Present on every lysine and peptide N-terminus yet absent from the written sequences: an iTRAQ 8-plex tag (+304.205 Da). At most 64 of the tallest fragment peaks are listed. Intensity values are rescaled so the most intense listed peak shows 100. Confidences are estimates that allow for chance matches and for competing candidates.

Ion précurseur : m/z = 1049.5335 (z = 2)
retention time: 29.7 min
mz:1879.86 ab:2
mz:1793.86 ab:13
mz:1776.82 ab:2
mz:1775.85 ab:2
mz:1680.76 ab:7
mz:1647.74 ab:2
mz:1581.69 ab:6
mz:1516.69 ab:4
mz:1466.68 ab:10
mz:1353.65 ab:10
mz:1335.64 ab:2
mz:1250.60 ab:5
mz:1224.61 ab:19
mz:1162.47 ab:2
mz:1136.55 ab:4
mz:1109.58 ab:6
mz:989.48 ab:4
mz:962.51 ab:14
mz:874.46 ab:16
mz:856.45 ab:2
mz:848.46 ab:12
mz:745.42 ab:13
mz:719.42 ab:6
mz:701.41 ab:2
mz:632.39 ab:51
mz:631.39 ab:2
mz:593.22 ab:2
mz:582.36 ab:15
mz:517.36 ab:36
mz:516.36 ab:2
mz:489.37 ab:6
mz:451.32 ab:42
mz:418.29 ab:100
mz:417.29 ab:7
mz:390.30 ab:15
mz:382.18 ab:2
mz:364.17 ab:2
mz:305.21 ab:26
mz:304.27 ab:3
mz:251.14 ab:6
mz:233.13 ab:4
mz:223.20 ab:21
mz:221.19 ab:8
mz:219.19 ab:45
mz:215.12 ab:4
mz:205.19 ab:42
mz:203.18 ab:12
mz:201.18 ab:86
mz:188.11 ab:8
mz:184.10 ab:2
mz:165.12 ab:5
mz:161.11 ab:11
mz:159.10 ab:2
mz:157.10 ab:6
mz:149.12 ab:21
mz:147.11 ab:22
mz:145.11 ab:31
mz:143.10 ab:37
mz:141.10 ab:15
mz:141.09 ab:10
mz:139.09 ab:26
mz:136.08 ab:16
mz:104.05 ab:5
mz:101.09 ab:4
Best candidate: LVDSENFDEYMK
Chance of being right: 99%
Molecular formula: C79[13C]14H144N20[15N]2O30S | Calculated monoisotopic mass: 2097.0550 Da | Mass error: -1.2 ppm | Share of listed intensity explained: 49% | Cleavages seen: 11 of 11 | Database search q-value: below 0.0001 | Observed mass: 2097.052 Da | Order not fixed by the main ion series: none
Peak identities:
* 104.05 = M immonium
* 136.08 = Y immonium
* 305.21 = intact tag
* 390.30 = a1
* 418.29 = b1
* 451.32 = y1
* 489.37 = a2
* 517.36 = b2
* 582.36 = y2
* 632.39 = b3
* 701.41 = b4-H2O
* 719.42 = b4
* 745.42 = y3
* 848.46 = b5
* 856.45 = y4-H2O
* 874.46 = y4
* 962.51 = b6
* 989.48 = y5
* 1109.58 = b7
* 1136.55 = y6
* 1224.61 = b8
* 1250.60 = y7
* 1335.64 = b9-H2O
* 1353.65 = b9
* 1466.68 = y9
* 1516.69 = b10
* 1581.69 = y10
* 1647.74 = b11
* 1680.76 = y11

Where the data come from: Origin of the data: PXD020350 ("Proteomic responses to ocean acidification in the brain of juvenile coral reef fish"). The specimen is from Acanthochromis polyacanthus. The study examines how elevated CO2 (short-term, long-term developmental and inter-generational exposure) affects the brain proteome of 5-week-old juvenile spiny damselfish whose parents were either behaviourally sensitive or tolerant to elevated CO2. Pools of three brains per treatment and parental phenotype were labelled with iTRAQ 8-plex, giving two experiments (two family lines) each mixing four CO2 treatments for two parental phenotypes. Conditions of this sample: material: whole brain; time: juvenile, 5 weeks old; extract: protein, tryptic peptides, SCX fractionated; mixed channels: control and elevated CO2 (short-term, long-term, inter-generational) for sensitive and tolerant parental phenotypes. Proteolysis was carried out with trypsin. Instrument for these spectra: Q Exactive HF.